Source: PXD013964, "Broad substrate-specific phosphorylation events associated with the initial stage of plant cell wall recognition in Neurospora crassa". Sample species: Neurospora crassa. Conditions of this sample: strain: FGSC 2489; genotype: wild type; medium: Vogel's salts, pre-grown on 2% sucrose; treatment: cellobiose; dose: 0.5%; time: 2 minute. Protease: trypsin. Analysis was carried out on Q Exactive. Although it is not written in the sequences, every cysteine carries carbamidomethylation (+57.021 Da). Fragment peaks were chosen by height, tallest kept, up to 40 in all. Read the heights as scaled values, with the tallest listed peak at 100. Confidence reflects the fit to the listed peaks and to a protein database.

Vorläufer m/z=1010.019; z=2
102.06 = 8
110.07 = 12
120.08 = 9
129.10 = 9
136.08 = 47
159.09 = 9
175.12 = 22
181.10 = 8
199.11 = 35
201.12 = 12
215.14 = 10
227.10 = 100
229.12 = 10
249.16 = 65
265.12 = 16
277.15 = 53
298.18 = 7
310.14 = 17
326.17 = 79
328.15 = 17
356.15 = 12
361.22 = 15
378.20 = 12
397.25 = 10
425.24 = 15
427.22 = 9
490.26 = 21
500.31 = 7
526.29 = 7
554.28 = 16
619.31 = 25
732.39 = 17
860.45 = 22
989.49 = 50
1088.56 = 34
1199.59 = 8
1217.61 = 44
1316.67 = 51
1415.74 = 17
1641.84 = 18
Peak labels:
175.12 y1
361.22 y3
490.26 y4
619.31 y5
732.39 y6
860.45 y7
989.49 y8
1088.56 y9
1217.61 y10
1316.67 y11
1415.74 y12
1641.84 y14
277.15 b2
378.20 b3
1199.59 y10-H2O
249.16 a2
181.10 int(TP-H2O)
199.11 int(TP)
201.12 int(EV-CO)
227.10 int(PE)
229.12 int(EV)
265.12 int(YT)
310.14 int(TPE-H2O)
326.17 int(PEV)
328.15 int(TPE)
425.24 int(PEVV)
427.22 int(TPEV)
554.28 int(PEVVE)
102.06 Imm-E
136.08 Imm-Y
Likeliest peptide: IYTPEVVEVEQLEESVR
Certainty: high
PTMs: none | Formula: C89H143N21O32 | Theoretical neutral mass: 2018.0208 Da | Matched intensity: 90% | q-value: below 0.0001 | Taxon: Neurospora crassa | Residues the ladder does not order: I1-Y2, P4-E5, S15-V16